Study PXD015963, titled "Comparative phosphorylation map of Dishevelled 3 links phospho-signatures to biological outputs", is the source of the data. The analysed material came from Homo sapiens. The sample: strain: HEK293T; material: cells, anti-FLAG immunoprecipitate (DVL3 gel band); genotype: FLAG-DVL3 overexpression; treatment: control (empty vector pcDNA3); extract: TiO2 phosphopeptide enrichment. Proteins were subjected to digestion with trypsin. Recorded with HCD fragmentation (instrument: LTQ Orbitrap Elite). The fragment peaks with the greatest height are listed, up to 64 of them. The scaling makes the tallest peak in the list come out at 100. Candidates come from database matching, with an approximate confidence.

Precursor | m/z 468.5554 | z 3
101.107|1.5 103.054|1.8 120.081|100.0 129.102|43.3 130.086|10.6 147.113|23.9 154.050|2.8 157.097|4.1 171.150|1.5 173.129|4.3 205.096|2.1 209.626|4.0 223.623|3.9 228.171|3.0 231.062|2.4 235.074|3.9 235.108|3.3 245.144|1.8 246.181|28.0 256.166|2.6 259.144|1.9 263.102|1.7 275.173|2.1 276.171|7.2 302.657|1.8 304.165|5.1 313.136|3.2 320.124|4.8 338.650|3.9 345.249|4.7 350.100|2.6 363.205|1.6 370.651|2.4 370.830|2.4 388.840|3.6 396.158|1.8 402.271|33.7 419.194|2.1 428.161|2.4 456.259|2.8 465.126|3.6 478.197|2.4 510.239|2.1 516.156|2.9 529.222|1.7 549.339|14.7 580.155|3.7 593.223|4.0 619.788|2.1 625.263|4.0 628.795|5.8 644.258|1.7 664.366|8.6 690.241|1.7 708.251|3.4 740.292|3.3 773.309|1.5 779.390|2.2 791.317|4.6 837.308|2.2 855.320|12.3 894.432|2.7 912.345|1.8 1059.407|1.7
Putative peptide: FKSM(ox)DDDFGVVK 99%
Precursor error: +0.4 ppm; Share of listed intensity explained: 87%; Backbone bonds with an ion: 11 of 11; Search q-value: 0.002; Neutral mass: 1402.644 Da
Assignments:
imm K 101.107
imm F 120.081
y1-H2O 129.102
y1-NH3 130.086
y1 147.113
int. GV 157.097
y3++ 173.129
int. FG 205.096
y2-H2O 228.171
int. DD 231.062
int. SM(ox) 235.074
int. DF-CO 235.108
y2 246.181
int. GVV 256.166
b2-NH3 259.144
int. DF 263.102
y5++ 275.173
b2 276.171
int. FGV 304.165
b5++ 313.136
int. DFG 320.124
y3 345.249
int. SM(ox)D 350.100
b3 363.205
b6++ 370.651
y4 402.271
int. DFGV 419.194
b7++ 428.161
int. SM(ox)DD 465.126
int. KSM(ox)D 478.197
b4 510.239
y5 549.339
y11-H2O++ 619.788
b5 625.263
y11++ 628.795
y6 664.366
b6 740.292
y7 779.390
b7-CH4SO 791.317
b7-H2O 837.308
b7 855.320
b9 1059.407